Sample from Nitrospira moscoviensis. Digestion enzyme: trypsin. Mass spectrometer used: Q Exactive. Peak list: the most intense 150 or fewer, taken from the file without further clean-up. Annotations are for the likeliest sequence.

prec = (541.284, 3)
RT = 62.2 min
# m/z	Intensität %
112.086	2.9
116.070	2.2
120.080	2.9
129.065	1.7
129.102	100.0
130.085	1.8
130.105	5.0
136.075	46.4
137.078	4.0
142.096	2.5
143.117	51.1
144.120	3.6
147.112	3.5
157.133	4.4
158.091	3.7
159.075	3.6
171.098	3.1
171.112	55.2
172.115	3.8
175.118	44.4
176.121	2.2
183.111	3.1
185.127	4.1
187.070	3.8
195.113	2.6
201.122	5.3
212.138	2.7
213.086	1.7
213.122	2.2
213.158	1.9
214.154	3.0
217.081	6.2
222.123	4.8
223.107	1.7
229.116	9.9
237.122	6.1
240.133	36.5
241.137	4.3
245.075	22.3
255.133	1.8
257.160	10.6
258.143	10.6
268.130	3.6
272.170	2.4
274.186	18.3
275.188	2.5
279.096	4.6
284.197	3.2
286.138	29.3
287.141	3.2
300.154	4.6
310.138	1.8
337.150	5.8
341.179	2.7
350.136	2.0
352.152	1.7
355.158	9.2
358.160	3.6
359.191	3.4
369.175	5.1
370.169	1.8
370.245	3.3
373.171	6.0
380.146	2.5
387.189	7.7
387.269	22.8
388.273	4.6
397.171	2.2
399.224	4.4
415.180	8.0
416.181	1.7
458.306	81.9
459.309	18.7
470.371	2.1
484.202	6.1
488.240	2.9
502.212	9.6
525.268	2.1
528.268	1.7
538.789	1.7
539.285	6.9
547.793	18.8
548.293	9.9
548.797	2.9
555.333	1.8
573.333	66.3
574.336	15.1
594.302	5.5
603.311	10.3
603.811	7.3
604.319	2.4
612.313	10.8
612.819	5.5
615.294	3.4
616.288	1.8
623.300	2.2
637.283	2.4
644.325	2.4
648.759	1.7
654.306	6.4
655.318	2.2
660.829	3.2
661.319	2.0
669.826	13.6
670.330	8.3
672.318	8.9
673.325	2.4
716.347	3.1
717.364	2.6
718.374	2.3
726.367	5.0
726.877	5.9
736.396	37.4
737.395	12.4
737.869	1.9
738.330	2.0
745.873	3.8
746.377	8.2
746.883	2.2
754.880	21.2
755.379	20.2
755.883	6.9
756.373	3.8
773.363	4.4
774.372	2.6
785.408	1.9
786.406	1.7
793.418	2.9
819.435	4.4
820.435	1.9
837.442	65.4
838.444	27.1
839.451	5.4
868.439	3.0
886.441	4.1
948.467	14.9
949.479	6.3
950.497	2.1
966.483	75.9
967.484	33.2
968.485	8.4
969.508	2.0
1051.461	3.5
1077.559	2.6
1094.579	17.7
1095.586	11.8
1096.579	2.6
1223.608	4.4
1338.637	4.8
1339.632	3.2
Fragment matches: 175.12 [y1 +R], 274.19 [y2 +V], 387.27 [y3 +L], 458.31 [y4 +A], 573.33 [y5 +D], 736.40 [y6 +Y], 837.44 [y7 +T], 966.48 [y8 +E], 1094.58 [y9 +K], 547.79 [y9 2+], 612.31 [y10 2+ +E], 1338.64 [y11 +D], 669.83 [y11 2+], 726.37 [y12 2+ +L], 754.88 [y13 2+ +G], 171.11 [b2 +LG], 284.20 [b3 +L], 399.22 [b4 +D], 528.27 [b5 +E], 785.41 [b7 +KE], 886.44 [b8 +T], 158.09 [y1-NH3], 257.16 [y2-NH3], 370.25 [y3-NH3], 819.44 [y7-H2O], 948.47 [y8-H2O], 1077.56 [y9-NH3], 538.79 [y9-H2O 2+], 539.29 [y9-NH3 2+], 603.31 [y10-H2O 2+], 660.83 [y11-H2O 2+], 661.32 [y11-NH3 2+], 717.36 [y12-H2O 2+], 745.87 [y13-H2O 2+], 868.44 [b8-H2O], 143.12 [a2], 157.13 [int. AL-CO], 159.08 [int. DA-CO], 185.13 [int. AL], 187.07 [int. DA], 201.12 [int. LD-CO], 213.16 [int. LV], 217.08 [int. DE-CO], 229.12 [int. LD], 240.13 [int. EK-H2O], 245.08 [int. DE], 258.14 [int. EK], 279.10 [int. YD], 286.14 [int. GLD], 300.15 [int. DAL], 341.18 [int. KET-H2O], 350.14 [int. YDA], 355.16 [int. DEK-H2O], 358.16 [int. LDE], 359.19 [int. KET], 373.17 [int. DEK], 380.15 [int. TYD], 415.18 [int. GLDE], 502.21 [int. DEKE], 112.09 [imm(R-NH3)], 136.08 [imm(Y)], 137.08 [imm(Y) isotope], 144.12 [a2 isotope], 172.12 [b2 isotope], 176.12 [y1 isotope], 241.14 [int. EK-H2O isotope], 275.19 [y2 isotope], 287.14 [int. GLD isotope], 388.27 [y3 isotope], 416.18 [int. GLDE isotope], 459.31 [y4 isotope], 548.29 [y9 2+ isotope], 548.80 [y9 2+ 2nd isotope], 574.34 [y5 isotope], 603.81 [y10-H2O 2+ isotope], 612.82 [y10 2+ isotope], 670.33 [y11 2+ isotope], 737.40 [y6 isotope], 755.38 [y13 2+ isotope], 755.88 [y13 2+ 2nd isotope], 786.41 [b7 isotope], 820.44 [y7-H2O isotope], 838.44 [y7 isotope], 839.45 [y7 2nd isotope], 949.48 [y8-H2O isotope], 967.48 [y8 isotope], 968.49 [y8 2nd isotope], 1095.59 [y9 isotope], 1339.63 [y11 isotope]
Best match: LGLDEKETYDALVR
Est. probability: 0.99
Modifications: none | Calculated monoisotopic mass: 1620.8359 Da | Intensity explained: 80% | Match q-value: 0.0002 | Taxon: Nitrospira moscoviensis | Residues whose order the peaks leave open: none